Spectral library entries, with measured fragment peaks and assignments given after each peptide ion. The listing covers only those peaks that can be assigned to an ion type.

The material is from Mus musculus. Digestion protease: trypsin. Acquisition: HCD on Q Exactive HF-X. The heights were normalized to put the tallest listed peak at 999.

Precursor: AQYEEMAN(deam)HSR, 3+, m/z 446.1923
136.076 / 999 <immonium Y>
110.072 / 655 <immonium H>
200.102 / 571 <b2>
585.274 / 566 <y5>
845.361 / 531 <y7>
183.077 / 507 <b2-NH3>
175.119 / 475 <y1>
265.119 / 473 <internal YE-CO>
399.210 / 431 <y3>
478.700 / 365 <y8-H2O(2+)>
293.111 / 365 <internal YE>
716.316 / 364 <y6>
569.236 / 364 <y9(2+)>
102.056 / 341 <immonium E>
514.239 / 289 <y4>
414.178 / 289 <y7-H2O(2+)>
104.053 / 272 <immonium M>
487.705 / 243 <y8(2+)>
974.397 / 235 <y8>
624.755 / 225 <y10-NH3(2+)>
422.159 / 210 <internal YEE>
358.663 / 187 <y6(2+)>
259.093 / 163 <internal EE>
262.151 / 155 <y2>
101.071 / 115 <immonium Q>
423.182 / 111 <y7(2+)>
324.132 / 110 <internal AN(deam)H>
827.348 / 96 <y7-H2O>
828.338 / 94 <y7-NH3>
Assignment confidence: 99%

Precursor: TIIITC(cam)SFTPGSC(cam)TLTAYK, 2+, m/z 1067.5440
1097.531 / 999 <y10>
328.223 / 541 <b3>
215.139 / 479 <b2>
1198.579 / 311 <y11>
187.144 / 162 <a2>
1432.676 / 155 <y13>
441.308 / 130 <b4>
1693.762 / 129 <y15>
1345.657 / 123 <y12>
482.260 / 106 <y4>
1592.701 / 102 <y14>
310.176 / 101 <y2>
542.357 / 80 <b5>
381.215 / 79 <y3>
524.343 / 71 <b5-H2O>
147.113 / 63 <y1>
227.175 / 58 <internal II>
1000.476 / 48 <y9>
129.102 / 48 <y1-H2O>
262.086 / 46 <internal TC(cam)>
199.180 / 46 <internal II-CO>
310.214 / 44 <b3-H2O>
496.189 / 44 <internal TC(cam)SF>
1037.537 / 38 <b9>
1019.533 / 38 <b9-H2O>
595.347 / 37 <y5>
413.310 / 33 <a4>
1059.006 / 31 <prec-NH3(2+)>
943.469 / 31 <y8>
684.377 / 30 <b6-H2O>
838.381 / 30 <y15-H2O(2+)>
856.426 / 29 <y7>
Assignment confidence: 90%

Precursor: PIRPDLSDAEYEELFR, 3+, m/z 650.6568
856.421 / 999 <y6>
136.076 / 873 <immonium Y>
693.357 / 805 <y5>
447.738 / 705 <b8(2+)>
564.315 / 701 <y4>
894.469 / 656 <b8>
1094.549 / 558 <b10>
483.257 / 380 <b9(2+)>
965.504 / 357 <b9>
985.462 / 356 <y7>
102.056 / 319 <immonium E>
435.273 / 273 <y3>
175.119 / 258 <y1>
322.188 / 247 <y2>
547.778 / 204 <b10(2+)>
579.328 / 193 <b5>
265.119 / 171 <internal EY-CO>
779.440 / 154 <b7>
290.167 / 152 <b5(2+)>
293.114 / 151 <internal EY>
438.733 / 148 <b8-H2O(2+)>
367.246 / 146 <b3>
120.081 / 146 <immonium F>
692.413 / 146 <b6>
1056.501 / 138 <y8>
183.149 / 138 <a2>
201.088 / 127 <internal AE>
967.456 / 125 <y7-H2O>
390.224 / 111 <b7(2+)>
675.349 / 107 <y5-H2O>
428.715 / 87 <y6(2+)>
1066.555 / 81 <a10>
1171.524 / 78 <y9>
187.072 / 64 <internal DA>
213.087 / 64 <internal PD>
211.145 / 63 <b2>
346.709 / 63 <b6(2+)>
173.093 / 62 <internal AE-CO>
1076.537 / 57 <b10-H2O>
305.161 / 57 <y2-NH3>
159.077 / 54 <internal DA-CO>
259.092 / 53 <internal EE>
538.775 / 52 <b10-H2O(2+)>
546.305 / 50 <y4-H2O>
Assignment confidence: 99%